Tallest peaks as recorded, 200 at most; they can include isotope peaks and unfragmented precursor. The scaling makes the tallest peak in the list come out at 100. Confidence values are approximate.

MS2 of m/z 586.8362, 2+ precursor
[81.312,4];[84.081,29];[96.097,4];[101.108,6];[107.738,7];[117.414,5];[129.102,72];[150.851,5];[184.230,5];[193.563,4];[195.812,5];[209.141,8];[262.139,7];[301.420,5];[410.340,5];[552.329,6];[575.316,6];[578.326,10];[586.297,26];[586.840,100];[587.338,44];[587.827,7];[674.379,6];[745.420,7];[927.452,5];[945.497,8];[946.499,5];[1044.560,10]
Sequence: KVEAAVANKDK (high)
Chemical formula: C50H89N15O17
Theoretical neutral mass: 1171.6561 Da
Precursor mass error: +1.5 ppm
Intensity explained: 40%
Bonds covered: 6 of 10
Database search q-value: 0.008
Measured neutral mass: 1171.658 Da
Residues whose order the peaks leave open: E3-A4, A7-K9, D10-K11
Fragment ions:
129.102  y1-H2O
84.081  immonium K-NH3
1044.560  y10
578.326  parent-NH3 2+
945.497  y9
262.139  y2
745.420  y7
101.108  a1
674.379  y6
575.316  y5
946.499  y9 M+1

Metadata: Digest: trypsin.